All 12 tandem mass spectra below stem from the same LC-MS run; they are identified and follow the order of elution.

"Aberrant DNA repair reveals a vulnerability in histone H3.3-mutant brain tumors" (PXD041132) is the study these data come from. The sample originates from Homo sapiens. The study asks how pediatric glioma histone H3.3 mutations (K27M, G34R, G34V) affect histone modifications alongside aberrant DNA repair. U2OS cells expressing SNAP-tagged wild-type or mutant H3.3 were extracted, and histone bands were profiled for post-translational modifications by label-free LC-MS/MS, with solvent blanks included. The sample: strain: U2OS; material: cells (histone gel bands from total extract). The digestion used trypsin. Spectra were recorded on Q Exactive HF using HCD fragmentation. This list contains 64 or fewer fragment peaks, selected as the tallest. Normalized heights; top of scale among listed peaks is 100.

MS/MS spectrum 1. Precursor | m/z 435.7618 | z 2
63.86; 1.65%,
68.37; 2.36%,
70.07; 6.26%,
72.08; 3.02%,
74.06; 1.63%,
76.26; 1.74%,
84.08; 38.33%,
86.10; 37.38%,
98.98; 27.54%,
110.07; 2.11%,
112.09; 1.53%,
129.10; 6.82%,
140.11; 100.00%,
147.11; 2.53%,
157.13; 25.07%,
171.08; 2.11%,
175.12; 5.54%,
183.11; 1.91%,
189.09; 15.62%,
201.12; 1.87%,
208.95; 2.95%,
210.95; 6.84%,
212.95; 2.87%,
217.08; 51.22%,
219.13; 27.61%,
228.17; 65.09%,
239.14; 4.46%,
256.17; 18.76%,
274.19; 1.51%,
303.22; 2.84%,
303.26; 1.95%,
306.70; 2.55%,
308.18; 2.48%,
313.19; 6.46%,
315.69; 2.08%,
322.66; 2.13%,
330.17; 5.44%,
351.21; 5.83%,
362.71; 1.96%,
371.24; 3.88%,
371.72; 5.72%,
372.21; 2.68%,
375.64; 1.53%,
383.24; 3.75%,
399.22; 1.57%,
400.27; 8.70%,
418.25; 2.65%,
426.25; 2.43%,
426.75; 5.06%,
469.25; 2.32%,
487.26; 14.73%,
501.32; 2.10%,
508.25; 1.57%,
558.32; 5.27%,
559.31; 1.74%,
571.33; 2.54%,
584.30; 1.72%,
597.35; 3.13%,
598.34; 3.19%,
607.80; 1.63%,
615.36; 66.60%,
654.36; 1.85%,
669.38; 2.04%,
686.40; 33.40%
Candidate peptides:
1. K[Propionyl]AGGTPRK, 0.90
Precursor mass error: +0.9 ppm
Peak assignments: y1 at 147.11, y3 at 400.27, y4 at 501.32, y6 at 615.36, y6^2 at 308.18, y7 at 686.40, b2 at 256.17, b3 at 313.19, b7^2 at 362.71, y1-18 at 129.10, y3-17 at 383.24, y6-18 at 597.35, y6-17 at 598.34, y7-17 at 669.38, b2-17 at 239.14, a1 at 157.13, a2 at 228.17, parent-18^2 at 426.75, imm P at 70.07, imm T at 74.06, imm K-17 at 84.08, imm R-17 at 112.09

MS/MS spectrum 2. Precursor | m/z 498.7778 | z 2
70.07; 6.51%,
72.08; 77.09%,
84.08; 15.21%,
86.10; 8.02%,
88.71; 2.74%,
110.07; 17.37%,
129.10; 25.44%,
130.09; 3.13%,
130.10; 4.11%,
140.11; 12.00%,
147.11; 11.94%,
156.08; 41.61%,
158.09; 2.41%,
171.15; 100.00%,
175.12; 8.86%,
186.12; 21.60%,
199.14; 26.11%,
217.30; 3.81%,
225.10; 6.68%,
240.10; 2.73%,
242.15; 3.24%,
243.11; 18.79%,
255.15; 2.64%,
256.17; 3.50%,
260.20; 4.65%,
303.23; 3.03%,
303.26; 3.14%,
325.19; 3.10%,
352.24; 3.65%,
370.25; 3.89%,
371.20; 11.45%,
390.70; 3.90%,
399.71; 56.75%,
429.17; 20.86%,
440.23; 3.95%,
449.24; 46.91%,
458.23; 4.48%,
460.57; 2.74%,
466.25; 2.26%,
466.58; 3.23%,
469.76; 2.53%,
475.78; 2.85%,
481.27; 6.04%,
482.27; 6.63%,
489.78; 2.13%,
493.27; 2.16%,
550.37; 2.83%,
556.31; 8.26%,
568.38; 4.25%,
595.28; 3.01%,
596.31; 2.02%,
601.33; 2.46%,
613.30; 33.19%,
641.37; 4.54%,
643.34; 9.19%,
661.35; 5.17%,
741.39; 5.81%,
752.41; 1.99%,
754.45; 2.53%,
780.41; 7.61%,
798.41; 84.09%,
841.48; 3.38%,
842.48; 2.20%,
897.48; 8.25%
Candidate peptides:
1. VVGKK[Propionyl]GESH, 0.90
Precursor mass error: +1.1 ppm
Peak assignments: y1 at 156.08, y2 at 243.11, y4 at 429.17, y5 at 613.30, y6 at 741.39, y6^2 at 371.20, y7 at 798.41, y7^2 at 399.71, y8 at 897.48, y8^2 at 449.24, b2 at 199.14, b3 at 256.17, b5 at 568.38, b7 at 754.45, b8 at 841.48, y2-18 at 225.10, y5-18 at 595.28, y7-18 at 780.41, y7-18^2 at 390.70, b5-18 at 550.37, a2 at 171.15, int GK at 186.12, int K[Propionyl]G at 242.15, int GKK[Propionyl] at 370.25, int K[Propionyl]GES at 458.23, imm V at 72.08, imm K-17 at 84.08, imm H at 110.07

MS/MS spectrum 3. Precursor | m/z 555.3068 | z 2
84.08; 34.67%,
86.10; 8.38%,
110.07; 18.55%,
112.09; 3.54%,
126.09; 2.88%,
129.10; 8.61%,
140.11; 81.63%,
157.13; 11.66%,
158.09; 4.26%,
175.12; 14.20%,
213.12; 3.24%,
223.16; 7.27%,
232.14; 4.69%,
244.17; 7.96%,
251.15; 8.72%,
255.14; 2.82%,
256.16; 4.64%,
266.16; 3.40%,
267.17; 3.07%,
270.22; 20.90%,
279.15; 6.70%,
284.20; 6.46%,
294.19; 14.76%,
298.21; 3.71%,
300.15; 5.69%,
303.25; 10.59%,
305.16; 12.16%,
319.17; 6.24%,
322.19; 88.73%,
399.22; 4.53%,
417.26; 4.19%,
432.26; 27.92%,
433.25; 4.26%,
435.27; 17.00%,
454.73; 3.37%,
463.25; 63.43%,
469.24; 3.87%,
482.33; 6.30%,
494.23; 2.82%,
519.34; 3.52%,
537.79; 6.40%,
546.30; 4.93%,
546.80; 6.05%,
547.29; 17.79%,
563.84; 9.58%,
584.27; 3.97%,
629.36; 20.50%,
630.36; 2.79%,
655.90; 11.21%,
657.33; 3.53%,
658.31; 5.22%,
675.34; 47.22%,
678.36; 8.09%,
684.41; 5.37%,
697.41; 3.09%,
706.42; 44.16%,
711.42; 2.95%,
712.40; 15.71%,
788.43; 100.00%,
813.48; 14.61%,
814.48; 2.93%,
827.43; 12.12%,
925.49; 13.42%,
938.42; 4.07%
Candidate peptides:
1. K[Propionyl]HLQDLSGR, 0.85
2. [Propionyl]-KHLQDLSGR, 0.05
Positional isomers that this scan does not fully resolve.
Precursor mass error: +0.1 ppm
Peak assignments (top candidate): y1 at 175.12, y2 at 232.14, y3 at 319.17, y4 at 432.26, y5 at 547.29, y6 at 675.34, y7 at 788.43, y8 at 925.49, y8^2 at 463.25, b2 at 322.19, b3 at 435.27, b5 at 678.36, y1-17 at 158.09, y6-18 at 657.33, y6-17 at 658.31, y8-17^2 at 454.73, b2-17 at 305.16, a1 at 157.13, a2 at 294.19, parent-18^2 at 546.30, int HL-28 at 223.16, int HL at 251.15, int HLQD at 494.23, imm L/I at 86.10, imm H at 110.07, imm R-17 at 112.09, parent-18^2 isotope at 546.80

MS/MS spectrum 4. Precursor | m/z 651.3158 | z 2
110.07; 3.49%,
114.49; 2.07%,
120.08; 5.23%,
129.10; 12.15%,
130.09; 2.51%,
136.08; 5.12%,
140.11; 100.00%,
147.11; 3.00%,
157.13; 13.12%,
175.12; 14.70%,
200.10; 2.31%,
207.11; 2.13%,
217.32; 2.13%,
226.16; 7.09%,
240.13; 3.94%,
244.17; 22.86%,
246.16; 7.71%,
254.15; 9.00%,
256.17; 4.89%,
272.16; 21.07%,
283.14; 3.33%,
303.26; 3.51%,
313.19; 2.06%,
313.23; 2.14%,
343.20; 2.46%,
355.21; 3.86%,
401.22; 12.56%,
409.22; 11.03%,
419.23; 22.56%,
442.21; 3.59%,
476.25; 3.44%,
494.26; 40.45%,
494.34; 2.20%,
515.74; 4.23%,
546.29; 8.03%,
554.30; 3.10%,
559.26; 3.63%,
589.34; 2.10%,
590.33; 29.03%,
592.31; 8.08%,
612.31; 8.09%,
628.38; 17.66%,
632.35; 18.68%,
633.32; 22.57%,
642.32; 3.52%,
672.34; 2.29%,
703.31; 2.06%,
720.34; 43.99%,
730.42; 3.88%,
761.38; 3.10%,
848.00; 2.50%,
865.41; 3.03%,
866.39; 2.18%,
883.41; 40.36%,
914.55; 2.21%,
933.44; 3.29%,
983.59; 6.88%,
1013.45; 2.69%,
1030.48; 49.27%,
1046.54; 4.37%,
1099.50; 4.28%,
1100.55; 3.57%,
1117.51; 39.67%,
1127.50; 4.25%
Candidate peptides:
1. K[Propionyl]SFYSSHYAR, 0.85
Precursor mass error: -2.3 ppm
Peak assignments: y1 at 175.12, y2 at 246.16, y3 at 409.22, y6 at 720.34, y7 at 883.41, y7^2 at 442.21, y8 at 1030.48, y8^2 at 515.74, y9 at 1117.51, y9^2 at 559.26, b2 at 272.16, b3 at 419.23, y6-17 at 703.31, y8-17 at 1013.45, y9-18 at 1099.50, b2-18 at 254.15, b3-18 at 401.22, a1 at 157.13, a2 at 244.17, parent-18^2 at 642.32, imm H at 110.07, imm F at 120.08, imm Y at 136.08

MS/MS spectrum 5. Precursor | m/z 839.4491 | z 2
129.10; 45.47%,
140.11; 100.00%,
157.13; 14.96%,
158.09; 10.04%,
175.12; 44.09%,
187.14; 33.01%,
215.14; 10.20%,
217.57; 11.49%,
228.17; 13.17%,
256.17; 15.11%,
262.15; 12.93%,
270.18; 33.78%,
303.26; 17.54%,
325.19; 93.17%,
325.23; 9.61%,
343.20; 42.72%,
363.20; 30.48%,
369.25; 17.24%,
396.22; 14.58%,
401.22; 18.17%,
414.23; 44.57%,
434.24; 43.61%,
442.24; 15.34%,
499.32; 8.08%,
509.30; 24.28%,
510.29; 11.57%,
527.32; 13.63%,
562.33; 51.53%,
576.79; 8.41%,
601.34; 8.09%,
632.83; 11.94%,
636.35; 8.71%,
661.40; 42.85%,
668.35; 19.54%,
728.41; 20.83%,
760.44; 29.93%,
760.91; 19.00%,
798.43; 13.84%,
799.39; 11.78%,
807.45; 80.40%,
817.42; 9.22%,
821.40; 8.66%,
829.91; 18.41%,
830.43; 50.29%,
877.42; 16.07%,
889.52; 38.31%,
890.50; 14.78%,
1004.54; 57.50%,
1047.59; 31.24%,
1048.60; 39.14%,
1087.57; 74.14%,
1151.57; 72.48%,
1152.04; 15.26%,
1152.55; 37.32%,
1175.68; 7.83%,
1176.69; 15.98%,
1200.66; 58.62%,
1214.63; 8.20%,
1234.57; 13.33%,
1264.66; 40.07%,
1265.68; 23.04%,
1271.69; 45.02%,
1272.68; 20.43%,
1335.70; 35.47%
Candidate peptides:
1. GTK[Propionyl]ALM[Oxidation]DEVVKATSR, 0.90
Precursor mass error: +4.1 ppm
Peak assignments: y1 at 175.12, y2 at 262.15, y3 at 363.20, y4 at 434.24, y5 at 562.33, y6 at 661.40, y8 at 889.52, y9 at 1004.54, y10 at 1151.57, y11 at 1264.66, y11^2 at 632.83, y12 at 1335.70, y12^2 at 668.35, b3 at 343.20, b4 at 414.23, b5 at 527.32, y1-17 at 158.09, y10-64 at 1087.57, y11-64 at 1200.66, y12-64 at 1271.69, y12-64^2 at 636.35, b3-18 at 325.19, b4-18 at 396.22, b5-17 at 510.29, parent-64^2 at 807.45, int VK at 228.17, int K[Propionyl]A at 256.17, int K[Propionyl]AL at 369.25

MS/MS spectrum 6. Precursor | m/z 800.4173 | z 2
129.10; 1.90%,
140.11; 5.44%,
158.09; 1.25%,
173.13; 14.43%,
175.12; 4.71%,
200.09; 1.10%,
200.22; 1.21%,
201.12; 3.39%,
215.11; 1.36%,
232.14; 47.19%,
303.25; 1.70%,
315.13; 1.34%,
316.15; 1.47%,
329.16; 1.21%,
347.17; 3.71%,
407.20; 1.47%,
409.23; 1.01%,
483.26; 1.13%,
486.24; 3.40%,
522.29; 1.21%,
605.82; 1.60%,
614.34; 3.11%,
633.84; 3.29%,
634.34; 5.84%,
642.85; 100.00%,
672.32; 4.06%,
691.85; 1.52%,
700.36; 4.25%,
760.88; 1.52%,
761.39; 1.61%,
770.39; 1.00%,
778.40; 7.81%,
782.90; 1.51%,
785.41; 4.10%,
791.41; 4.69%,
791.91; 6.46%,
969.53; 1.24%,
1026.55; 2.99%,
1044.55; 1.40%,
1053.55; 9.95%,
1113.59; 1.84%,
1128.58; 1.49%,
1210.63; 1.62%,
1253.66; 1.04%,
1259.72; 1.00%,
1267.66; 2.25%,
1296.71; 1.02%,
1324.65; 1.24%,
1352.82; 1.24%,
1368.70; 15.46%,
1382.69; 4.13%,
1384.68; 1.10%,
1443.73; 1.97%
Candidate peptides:
1. TVDGPSGK[Propionyl]LWRDGR, 0.90
Precursor mass error: +2.2 ppm
Peak assignments: y1 at 175.12, y2 at 232.14, y3 at 347.17, y8^2 at 522.29, y10^2 at 614.34, y11^2 at 642.85, y12^2 at 700.36, b2 at 201.12, b3 at 316.15, b11 at 1253.66, b12 at 1368.70, y1-17 at 158.09, y2-17 at 215.11, y3-18 at 329.16, y4-17 at 486.24, y5-17 at 672.32, y6-17 at 785.41, y7-17 at 969.53, y8-17 at 1026.55, y9-17 at 1113.59, y10-17 at 1210.63, y10-17^2 at 605.82, y11-17 at 1267.66, y11-18^2 at 633.84, y11-17^2 at 634.34, y12-17 at 1382.69, y12-17^2 at 691.85, a2 at 173.13, parent-18^2 at 791.41, parent-17^2 at 791.91

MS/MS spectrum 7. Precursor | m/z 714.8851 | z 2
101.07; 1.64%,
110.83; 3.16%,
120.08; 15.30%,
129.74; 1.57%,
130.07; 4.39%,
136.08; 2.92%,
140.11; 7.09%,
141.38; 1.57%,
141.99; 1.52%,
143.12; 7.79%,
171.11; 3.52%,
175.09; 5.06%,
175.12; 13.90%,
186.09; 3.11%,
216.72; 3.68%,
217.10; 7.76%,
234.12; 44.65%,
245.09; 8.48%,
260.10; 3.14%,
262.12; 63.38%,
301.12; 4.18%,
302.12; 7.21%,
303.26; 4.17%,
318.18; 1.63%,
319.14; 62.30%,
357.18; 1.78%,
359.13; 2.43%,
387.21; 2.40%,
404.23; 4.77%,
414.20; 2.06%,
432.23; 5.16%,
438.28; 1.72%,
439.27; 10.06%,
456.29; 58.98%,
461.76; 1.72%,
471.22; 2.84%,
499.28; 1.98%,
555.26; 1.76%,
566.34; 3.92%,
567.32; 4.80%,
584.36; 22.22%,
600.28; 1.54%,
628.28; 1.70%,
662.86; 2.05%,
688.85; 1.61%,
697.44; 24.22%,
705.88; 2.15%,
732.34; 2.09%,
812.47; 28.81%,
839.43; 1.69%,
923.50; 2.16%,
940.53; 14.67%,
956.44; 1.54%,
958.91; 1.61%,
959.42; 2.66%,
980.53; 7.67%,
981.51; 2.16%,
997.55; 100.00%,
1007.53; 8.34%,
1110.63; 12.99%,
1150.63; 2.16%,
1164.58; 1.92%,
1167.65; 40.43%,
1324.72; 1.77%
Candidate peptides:
1. NFGIGQDIQPK[Propionyl]R, 0.90
Precursor mass error: +2.5 ppm
Peak assignments: y1 at 175.12, y3 at 456.29, y4 at 584.36, y5 at 697.44, y6 at 812.47, y7 at 940.53, y8 at 997.55, y8^2 at 499.28, y9 at 1110.63, y10 at 1167.65, b2 at 262.12, b3 at 319.14, b4 at 432.23, b7 at 732.34, y3-18 at 438.28, y3-17 at 439.27, y4-18 at 566.34, y4-17 at 567.32, y7-17 at 923.50, y7-18^2 at 461.76, y8-17 at 980.53, y10-17 at 1150.63, b2-17 at 245.09, b3-17 at 302.12, b6-17 at 600.28, a2 at 234.12, a4 at 404.23, parent-18^2 at 705.88, int GI-28 at 143.12, int GI at 171.11, int GQ at 186.09, int FGI at 318.18, int QDI at 357.18, int IGQD at 414.20, imm Q at 101.07, imm F at 120.08

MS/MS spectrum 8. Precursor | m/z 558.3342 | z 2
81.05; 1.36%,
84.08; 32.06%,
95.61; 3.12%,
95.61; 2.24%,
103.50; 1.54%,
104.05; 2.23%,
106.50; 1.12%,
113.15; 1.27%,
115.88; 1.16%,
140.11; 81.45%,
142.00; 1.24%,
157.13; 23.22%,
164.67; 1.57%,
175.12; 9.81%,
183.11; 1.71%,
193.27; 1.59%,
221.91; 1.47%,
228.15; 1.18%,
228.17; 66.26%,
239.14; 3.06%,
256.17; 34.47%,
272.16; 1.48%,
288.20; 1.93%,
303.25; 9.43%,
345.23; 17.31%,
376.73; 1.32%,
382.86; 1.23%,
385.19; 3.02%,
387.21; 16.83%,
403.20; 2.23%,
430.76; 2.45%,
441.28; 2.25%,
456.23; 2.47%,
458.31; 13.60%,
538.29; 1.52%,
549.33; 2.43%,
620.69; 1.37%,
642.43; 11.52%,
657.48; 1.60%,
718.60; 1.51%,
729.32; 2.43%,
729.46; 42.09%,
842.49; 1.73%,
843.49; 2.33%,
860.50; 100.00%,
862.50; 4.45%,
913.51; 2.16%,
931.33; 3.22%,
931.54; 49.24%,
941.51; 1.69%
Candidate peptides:
1. K[Propionyl]AMSK[Propionyl]LGLR, 0.85
Precursor mass error: +0.5 ppm
Peak assignments: y1 at 175.12, y2 at 288.20, y3 at 345.23, y4 at 458.31, y5 at 642.43, y6 at 729.46, y7 at 860.50, y7^2 at 430.76, y8 at 931.54, b2 at 256.17, b3 at 387.21, y4-17 at 441.28, y7-18 at 842.49, b2-17 at 239.14, b4-18 at 456.23, a1 at 157.13, a2 at 228.17, parent-18^2 at 549.33, int SK[Propionyl] at 272.16, int MSK[Propionyl]-18 at 385.19, int MSK[Propionyl] at 403.20, imm M at 104.05

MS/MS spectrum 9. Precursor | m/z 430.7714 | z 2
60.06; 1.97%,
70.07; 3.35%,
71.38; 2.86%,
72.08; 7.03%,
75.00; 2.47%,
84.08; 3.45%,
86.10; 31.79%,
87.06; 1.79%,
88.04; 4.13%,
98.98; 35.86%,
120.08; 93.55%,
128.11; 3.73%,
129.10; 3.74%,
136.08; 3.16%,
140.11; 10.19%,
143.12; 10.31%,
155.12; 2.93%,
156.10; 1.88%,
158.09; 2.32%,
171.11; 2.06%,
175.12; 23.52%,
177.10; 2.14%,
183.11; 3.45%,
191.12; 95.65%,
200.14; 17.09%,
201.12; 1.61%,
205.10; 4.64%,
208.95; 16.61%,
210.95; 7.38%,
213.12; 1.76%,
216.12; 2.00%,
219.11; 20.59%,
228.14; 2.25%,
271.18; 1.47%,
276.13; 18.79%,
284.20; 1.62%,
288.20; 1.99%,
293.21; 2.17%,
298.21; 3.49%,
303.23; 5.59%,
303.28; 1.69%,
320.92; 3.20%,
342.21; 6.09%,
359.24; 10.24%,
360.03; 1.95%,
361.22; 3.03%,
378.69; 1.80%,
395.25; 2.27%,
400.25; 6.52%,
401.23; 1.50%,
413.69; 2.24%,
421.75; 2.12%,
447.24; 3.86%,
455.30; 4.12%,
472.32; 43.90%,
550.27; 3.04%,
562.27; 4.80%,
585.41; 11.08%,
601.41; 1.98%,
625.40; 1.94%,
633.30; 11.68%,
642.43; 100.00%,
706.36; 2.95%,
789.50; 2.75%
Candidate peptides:
1. AFGILK[Propionyl]R, 0.90
Precursor mass error: +0.3 ppm
Peak assignments: y1 at 175.12, y2 at 359.24, y3 at 472.32, y4 at 585.41, y4^2 at 293.21, y5 at 642.43, y6 at 789.50, y6^2 at 395.25, b2 at 219.11, b3 at 276.13, y1-17 at 158.09, y2-17 at 342.21, y3-17 at 455.30, y5-17 at 625.40, a2 at 191.12, int GI-28 at 143.12, int GI at 171.11, int FG-28 at 177.10, int FG at 205.10, int GIL at 284.20, int LK[Propionyl] at 298.21, imm L/I at 86.10, imm F at 120.08

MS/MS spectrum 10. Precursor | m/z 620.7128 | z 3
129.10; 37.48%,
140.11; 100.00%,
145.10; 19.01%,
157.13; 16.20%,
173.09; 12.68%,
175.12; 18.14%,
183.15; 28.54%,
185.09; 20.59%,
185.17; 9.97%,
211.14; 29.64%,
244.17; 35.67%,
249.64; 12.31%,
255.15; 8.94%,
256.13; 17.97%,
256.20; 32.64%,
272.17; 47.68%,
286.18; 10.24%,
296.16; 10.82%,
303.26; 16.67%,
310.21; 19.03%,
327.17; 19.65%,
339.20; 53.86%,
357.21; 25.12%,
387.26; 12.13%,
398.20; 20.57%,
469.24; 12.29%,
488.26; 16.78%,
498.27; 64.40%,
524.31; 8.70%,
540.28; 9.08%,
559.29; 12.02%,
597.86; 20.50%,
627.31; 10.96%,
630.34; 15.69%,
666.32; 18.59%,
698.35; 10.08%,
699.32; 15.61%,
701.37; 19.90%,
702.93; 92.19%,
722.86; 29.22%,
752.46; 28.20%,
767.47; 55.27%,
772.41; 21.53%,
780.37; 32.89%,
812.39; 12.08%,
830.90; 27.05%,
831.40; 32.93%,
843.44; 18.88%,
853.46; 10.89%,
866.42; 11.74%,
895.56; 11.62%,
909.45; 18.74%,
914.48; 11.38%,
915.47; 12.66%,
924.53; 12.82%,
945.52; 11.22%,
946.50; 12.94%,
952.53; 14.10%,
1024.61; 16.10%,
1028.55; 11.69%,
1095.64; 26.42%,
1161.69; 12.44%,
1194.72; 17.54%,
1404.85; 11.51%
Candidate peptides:
1. ATK[Propionyl]VPLVAEKPLK[Propionyl]EPK, 0.90
Precursor mass error: +1.8 ppm
Peak assignments: y2 at 244.17, y6 at 767.47, y7 at 895.56, y8 at 1024.61, y9 at 1095.64, y10 at 1194.72, y10^2 at 597.86, y12 at 1404.85, y12^2 at 702.93, y13^2 at 752.46, b2 at 173.09, b3 at 357.21, y1-18 at 129.10, b3-18 at 339.20, a2 at 145.10, int VPL at 310.21, int PLK[Propionyl]E at 524.31

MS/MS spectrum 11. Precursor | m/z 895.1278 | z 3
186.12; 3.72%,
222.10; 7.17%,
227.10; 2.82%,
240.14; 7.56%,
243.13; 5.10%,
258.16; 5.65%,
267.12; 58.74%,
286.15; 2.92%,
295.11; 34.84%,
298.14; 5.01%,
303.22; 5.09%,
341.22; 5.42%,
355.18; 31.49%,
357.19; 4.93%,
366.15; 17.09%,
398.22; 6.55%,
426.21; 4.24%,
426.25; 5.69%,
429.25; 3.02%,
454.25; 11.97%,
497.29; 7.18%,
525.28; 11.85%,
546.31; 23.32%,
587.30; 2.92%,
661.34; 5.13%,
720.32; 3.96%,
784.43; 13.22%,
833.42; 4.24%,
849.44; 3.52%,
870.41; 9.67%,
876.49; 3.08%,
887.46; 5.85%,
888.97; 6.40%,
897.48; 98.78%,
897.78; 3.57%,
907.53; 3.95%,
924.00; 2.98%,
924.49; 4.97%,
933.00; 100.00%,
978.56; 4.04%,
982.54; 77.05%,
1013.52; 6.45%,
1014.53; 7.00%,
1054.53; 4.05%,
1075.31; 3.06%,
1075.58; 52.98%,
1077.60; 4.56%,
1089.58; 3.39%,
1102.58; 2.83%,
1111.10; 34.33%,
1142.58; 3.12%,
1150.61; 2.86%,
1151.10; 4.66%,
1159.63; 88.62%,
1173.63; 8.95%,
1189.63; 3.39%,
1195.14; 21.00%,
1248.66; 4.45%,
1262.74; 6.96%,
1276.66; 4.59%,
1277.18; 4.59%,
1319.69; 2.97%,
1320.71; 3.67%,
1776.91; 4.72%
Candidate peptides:
1. MYAPAWVAPEALQK[Propionyl]K[Propionyl]PEDTNRR, 0.85
Precursor mass error: +1.0 ppm
Peak assignments: y4 at 546.31, y5 at 661.34, y12^2 at 784.43, y14^2 at 897.48, y15^2 at 933.00, y16^2 at 982.54, y17^2 at 1075.58, y18^2 at 1111.10, y19^2 at 1159.63, y20^2 at 1195.14, y21^2 at 1276.66, b2 at 295.11, b3 at 366.15, b6 at 720.32, y7-17 at 870.41, y8-17 at 1054.53, y14-17 at 1776.91, y14-17^2 at 888.97, y15-18^2 at 924.00, y15-17^2 at 924.49, y18-17^2 at 1102.58, y19-18^2 at 1150.61, y19-17^2 at 1151.10, a2 at 267.12, int PE at 227.10, int APA at 240.14, int WV-28 at 258.16, int WV at 286.15, int APE at 298.14, int PAW at 355.18, int PAWV at 454.25, int PAWVA at 525.28

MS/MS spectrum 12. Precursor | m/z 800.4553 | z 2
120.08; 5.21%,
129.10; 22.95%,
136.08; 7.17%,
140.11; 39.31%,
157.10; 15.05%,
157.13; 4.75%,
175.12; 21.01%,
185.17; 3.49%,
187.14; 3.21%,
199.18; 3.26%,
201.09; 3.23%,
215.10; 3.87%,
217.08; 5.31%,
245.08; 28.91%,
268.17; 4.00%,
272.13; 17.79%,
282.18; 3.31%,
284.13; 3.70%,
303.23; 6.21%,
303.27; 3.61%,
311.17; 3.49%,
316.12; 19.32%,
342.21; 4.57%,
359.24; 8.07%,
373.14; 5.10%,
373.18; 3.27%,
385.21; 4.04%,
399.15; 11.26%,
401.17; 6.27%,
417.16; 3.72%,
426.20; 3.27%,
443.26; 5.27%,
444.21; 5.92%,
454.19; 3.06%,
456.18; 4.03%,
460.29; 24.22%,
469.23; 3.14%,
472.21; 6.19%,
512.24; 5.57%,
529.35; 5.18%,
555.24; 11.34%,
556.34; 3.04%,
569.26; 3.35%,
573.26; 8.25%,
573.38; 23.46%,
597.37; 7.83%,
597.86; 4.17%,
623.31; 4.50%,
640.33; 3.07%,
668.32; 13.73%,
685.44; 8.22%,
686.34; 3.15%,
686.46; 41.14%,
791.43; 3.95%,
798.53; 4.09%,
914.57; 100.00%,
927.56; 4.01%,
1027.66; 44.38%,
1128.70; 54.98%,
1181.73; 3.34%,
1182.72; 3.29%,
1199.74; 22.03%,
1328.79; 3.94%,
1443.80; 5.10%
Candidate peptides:
1. GVDEATIIDILTK[Propionyl]R, 0.90
Precursor mass error: +5.1 ppm
Peak assignments: y1 at 175.12, y2 at 359.24, y3 at 460.29, y4 at 573.38, y5 at 686.46, y7 at 914.57, y8 at 1027.66, y9 at 1128.70, y10 at 1199.74, y11 at 1328.79, y12 at 1443.80, b2 at 157.10, b3 at 272.13, b4 at 401.17, b5 at 472.21, b6 at 573.26, b7 at 686.34, y2-17 at 342.21, y3-17 at 443.26, y4-17 at 556.34, y10-18 at 1181.73, y10-17 at 1182.72, b5-18 at 454.19, b6-18 at 555.24, b7-18 at 668.32, a2 at 129.10, a5 at 444.21, int EA at 201.09, int VD at 215.10, int DE-28 at 217.08, int DE at 245.08, int DEA at 316.12, int DEAT at 417.16